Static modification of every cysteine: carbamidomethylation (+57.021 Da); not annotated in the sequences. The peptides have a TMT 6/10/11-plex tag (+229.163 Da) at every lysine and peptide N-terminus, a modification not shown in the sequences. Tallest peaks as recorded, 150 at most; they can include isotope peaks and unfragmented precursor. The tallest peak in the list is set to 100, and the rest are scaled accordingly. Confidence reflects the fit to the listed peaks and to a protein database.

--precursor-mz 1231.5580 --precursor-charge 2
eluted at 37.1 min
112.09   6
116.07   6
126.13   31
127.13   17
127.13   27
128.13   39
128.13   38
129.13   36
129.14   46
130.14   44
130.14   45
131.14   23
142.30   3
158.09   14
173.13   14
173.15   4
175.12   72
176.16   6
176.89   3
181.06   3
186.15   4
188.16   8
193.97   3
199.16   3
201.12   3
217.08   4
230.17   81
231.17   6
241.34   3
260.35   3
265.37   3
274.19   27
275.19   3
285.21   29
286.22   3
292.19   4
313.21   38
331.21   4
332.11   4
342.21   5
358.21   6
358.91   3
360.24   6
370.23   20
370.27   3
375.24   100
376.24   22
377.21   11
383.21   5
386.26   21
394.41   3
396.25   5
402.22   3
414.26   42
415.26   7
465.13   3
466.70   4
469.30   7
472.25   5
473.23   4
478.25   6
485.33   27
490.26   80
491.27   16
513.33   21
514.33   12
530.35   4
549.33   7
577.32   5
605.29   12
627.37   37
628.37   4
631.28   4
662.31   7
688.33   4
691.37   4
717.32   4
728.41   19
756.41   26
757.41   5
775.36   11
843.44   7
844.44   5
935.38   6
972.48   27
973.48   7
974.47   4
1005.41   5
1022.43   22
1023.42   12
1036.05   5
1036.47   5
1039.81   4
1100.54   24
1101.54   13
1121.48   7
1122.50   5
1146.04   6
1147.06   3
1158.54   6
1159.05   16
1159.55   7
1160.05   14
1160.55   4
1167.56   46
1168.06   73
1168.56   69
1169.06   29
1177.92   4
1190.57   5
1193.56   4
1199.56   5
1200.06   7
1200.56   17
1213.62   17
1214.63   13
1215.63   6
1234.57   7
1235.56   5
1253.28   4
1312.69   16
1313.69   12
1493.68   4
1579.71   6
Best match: M[Oxidation]TVNESEQLVSCSM[Oxidation]DDTVR, 99%
Formula: C94[13C]4H165N26[15N]O40S3
Precursor error: +1.7 ppm
Taxon: Mus musculus
Observed mass: 2461.101 Da
Fragment annotation: 175.12 [y1] | 274.19 [y2] | 375.24 [y3] | 490.26 [y4] | 605.29 [y5] | 377.21 [b1] | 478.25 [b2] | 577.32 [b3] | 691.37 [b4] | 158.09 [y1-NH3] | 358.21 [y3-NH3] | 472.25 [y4-H2O] | 473.23 [y4-NH3] | 688.33 [y6-CH4SO] | 775.36 [y7-CH4SO] | 935.38 [y8-CH4SO] | 1022.43 [y9-CH4SO] | 1121.48 [y10-CH4SO] | 1234.57 [y11-CH4SO] | 414.26 [b2-CH4SO] | 513.33 [b3-CH4SO] | 627.37 [b4-CH4SO] | 756.41 [b5-CH4SO] | 843.44 [b6-CH4SO] | 972.48 [b7-CH4SO] | 1100.54 [b8-CH4SO] | 1213.62 [b9-CH4SO] | 1312.69 [b10-CH4SO] | 549.33 [a3] | 1199.56 [p-CH4SO++] | 332.11 [internal DDT] | 465.13 [internal SM[Oxidation]DD] | 112.09 [R-NH3 immonium] | 230.17 [whole tag] | 126.13 [tag reporter] | 127.13 [tag reporter] | 127.13 [tag reporter] | 128.13 [tag reporter] | 128.13 [tag reporter] | 129.13 [tag reporter] | 129.14 [tag reporter] | 130.14 [tag reporter] | 130.14 [tag reporter] | 131.14 [tag reporter] | 231.17 [whole tag iso1] | 275.19 [y2 iso1] | 376.24 [y3 iso1] | 415.26 [b2-CH4SO iso1] | 491.27 [y4 iso1] | 514.33 [b3-CH4SO iso1] | 628.37 [b4-CH4SO iso1] | 757.41 [b5-CH4SO iso1] | 844.44 [b6-CH4SO iso1] | 973.48 [b7-CH4SO iso1] | 1023.42 [y9-CH4SO iso1] | 1101.54 [b8-CH4SO iso1] | 1122.50 [y10-CH4SO iso1] | 1200.06 [p-CH4SO++ iso1] | 1200.56 [p-CH4SO++ iso2] | 1214.63 [b9-CH4SO iso1] | 1215.63 [b9-CH4SO iso2] | 1235.56 [y11-CH4SO iso1] | 1313.69 [b10-CH4SO iso1]

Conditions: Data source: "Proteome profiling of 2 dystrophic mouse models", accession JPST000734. Species sampled: Mus musculus. Recorded for this sample: strain: C57BL/6 background; material: tibialis anterior muscle; health: mixed: healthy and Duchenne muscular dystrophy models; time: 80 weeks of age; multiplexed genotypes: wild type, mdx, mdx52 (3 mice each); fraction: IEF fraction 10. Proteins were cut into peptides with trypsin. The peptide ions were fragmented by HCD; the mass spectrometer was Q Exactive.